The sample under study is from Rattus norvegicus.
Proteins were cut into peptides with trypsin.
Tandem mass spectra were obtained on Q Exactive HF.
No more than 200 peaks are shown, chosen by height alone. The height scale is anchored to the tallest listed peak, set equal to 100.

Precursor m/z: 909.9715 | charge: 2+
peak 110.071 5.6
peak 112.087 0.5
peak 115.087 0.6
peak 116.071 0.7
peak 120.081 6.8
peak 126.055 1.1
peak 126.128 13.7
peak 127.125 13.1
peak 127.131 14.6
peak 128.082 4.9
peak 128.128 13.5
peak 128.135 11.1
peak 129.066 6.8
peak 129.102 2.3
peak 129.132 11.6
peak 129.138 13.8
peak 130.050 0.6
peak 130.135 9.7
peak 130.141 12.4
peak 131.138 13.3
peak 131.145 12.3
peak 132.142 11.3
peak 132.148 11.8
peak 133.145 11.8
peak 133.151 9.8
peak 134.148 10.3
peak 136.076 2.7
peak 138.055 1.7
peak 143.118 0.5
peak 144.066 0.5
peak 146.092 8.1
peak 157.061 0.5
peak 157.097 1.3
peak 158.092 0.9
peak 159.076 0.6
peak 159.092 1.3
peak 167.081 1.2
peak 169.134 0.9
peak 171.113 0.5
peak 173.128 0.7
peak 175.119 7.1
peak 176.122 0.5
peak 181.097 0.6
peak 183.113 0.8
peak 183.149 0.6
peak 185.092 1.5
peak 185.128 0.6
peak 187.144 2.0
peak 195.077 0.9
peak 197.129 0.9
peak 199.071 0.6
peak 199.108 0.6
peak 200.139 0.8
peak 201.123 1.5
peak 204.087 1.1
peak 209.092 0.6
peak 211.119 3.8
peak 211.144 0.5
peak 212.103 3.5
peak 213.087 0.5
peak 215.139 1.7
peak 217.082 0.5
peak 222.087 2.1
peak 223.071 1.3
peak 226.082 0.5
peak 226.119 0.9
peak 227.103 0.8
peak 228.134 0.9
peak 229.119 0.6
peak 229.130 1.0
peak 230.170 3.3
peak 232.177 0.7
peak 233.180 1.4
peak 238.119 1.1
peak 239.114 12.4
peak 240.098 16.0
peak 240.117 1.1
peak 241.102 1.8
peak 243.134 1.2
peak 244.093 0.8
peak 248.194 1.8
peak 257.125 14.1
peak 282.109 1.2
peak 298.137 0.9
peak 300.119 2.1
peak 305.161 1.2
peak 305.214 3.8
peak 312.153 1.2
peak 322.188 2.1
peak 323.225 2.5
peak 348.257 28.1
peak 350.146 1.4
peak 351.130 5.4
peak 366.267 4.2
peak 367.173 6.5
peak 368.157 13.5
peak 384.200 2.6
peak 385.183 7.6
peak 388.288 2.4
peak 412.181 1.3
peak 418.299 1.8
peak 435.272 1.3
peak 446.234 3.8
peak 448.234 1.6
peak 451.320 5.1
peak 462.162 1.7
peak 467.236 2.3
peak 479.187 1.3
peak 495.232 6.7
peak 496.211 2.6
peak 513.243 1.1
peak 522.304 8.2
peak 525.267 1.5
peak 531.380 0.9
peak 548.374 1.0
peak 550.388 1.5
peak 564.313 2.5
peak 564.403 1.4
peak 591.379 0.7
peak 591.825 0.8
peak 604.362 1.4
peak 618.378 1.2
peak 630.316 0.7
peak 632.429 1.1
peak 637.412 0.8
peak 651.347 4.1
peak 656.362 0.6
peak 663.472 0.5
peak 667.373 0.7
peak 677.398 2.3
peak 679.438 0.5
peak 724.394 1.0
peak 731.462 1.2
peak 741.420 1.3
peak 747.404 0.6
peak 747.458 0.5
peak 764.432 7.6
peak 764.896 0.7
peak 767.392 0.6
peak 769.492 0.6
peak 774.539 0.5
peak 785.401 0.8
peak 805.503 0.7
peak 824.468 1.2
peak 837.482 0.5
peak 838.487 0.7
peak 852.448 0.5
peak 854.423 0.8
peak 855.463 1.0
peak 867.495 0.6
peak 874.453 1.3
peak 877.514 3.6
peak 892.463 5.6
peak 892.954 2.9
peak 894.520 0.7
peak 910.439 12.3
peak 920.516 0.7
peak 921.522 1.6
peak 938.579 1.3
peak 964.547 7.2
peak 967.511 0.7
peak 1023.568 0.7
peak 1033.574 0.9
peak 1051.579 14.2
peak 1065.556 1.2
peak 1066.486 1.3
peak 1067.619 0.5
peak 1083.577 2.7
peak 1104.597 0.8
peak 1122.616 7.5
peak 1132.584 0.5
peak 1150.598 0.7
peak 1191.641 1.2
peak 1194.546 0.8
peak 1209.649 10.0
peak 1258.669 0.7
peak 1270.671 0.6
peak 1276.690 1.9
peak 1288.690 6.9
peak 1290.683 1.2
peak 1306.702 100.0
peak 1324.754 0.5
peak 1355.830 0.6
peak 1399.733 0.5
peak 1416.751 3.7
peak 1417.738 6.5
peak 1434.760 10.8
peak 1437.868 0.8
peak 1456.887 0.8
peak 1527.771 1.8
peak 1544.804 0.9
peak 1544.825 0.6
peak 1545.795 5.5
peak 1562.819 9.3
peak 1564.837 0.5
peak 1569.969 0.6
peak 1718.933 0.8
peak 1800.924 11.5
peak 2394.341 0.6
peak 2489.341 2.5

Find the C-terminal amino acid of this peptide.
R, that is, arginine.

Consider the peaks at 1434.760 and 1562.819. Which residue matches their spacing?
Gap: 128.059 | Match: glutamine (Q) | Residue mass: 128.059

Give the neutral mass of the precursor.
From (m/z − 1.00728) × 2 we get 1817.928 Da.

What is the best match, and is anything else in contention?
QQQQPSASSILESLFR - 99%

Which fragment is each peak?
y_1: 175.119
y_2: 322.188
y_3: 435.272
y_4: 522.304
y_5: 651.347
y_6: 764.432
y_7: 877.514
y_8: 964.547
y_9: 1051.579
y_10: 1122.616
y_11: 1209.649
y_12: 1306.702
y_13: 1434.760
y_14: 1562.819
b_2: 257.125
b_3: 385.183
b_4: 513.243
y_1-NH3: 158.092
y_2-NH3: 305.161
y_6-NH3: 747.404
y_9-H2O: 1033.574
y_10-H2O: 1104.597
y_11-H2O: 1191.641
y_12-H2O: 1288.690
y_13-H2O: 1416.751
y_13-NH3: 1417.738
y_14-H2O: 1544.804
y_14-NH3: 1545.795
b_2-H2O: 239.114
b_2-NH3: 240.098
b_3-H2O: 367.173
b_3-NH3: 368.157
b_4-H2O: 495.232
b_4-NH3: 496.211
a_2: 229.130
internal PS-CO: 157.097
internal SA: 159.076
internal PS-H2O: 167.081
internal SI-CO: 173.128
internal SI-H2O: 183.113
internal PS: 185.092
internal ES-H2O: 199.071
internal SI: 201.123
internal LE-CO: 215.139
internal ES: 217.082
internal QP: 226.119
internal LE: 243.134
imm. R-NH3: 112.087
imm. F: 120.081
reporter ion: 126.128
reporter ion: 127.125
reporter ion: 127.131
reporter ion: 128.128
reporter ion: 128.135
reporter ion: 129.132
reporter ion: 129.138
reporter ion: 130.135
reporter ion: 130.141
reporter ion: 131.138
reporter ion: 131.145
reporter ion: 132.142
reporter ion: 132.148
reporter ion: 133.145
reporter ion: 133.151
reporter ion: 134.148
y_1 M+1: 176.122
b_2-H2O M+1: 240.117
b_2-NH3 M+1: 241.102